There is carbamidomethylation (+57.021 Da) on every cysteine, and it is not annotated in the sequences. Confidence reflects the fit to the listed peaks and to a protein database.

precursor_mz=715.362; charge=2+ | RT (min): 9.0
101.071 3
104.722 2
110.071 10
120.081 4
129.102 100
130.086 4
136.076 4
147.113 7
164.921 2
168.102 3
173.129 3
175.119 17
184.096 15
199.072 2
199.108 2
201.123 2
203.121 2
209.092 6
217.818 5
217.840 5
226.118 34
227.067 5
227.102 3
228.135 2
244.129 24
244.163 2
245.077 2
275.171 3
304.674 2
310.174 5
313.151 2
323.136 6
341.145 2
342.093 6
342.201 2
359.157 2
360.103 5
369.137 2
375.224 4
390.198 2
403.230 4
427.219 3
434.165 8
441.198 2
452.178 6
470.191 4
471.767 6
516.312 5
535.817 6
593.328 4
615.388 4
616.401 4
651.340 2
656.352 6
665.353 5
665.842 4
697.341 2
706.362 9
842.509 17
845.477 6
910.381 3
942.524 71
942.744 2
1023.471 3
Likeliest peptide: EDDKPETVIK[Succinyl]R
Match confidence: 99%
Modified residues: succinylation on K10
Formula: C60H100N16O24
Monoisotopic mass: 1428.7096 Da
Cleavages seen: 8 of 10
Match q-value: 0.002
Protein's organism: Mus musculus
Precursor neutral mass: 1428.709 Da
Residues whose order the peaks leave open: E1-D2, E6-T7
Identified fragments:
175.119: y1
227.067: b2-H2O
245.077: b2
342.093: b3-H2O
359.157: int DDK
360.103: b3
403.230: y2
427.219: int PETV
470.191: b4-H2O
471.767: y7++
516.312: y3
535.817: y8++
593.328: y9++
615.388: y4
706.362: parent-H2O++
845.477: y6
942.524: y7

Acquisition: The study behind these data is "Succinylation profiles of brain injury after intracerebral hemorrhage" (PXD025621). The sample analysed here came from Mus musculus. Conditions of this sample: strain: C57BL/6; material: brain tissue; treatment: sham (saline injection); time: 3 days after surgery; extract: succinyllysine-enriched peptides. Proteolysis: trypsin. Mass spectrometer: Q Exactive HF. Fragmentation method: HCD.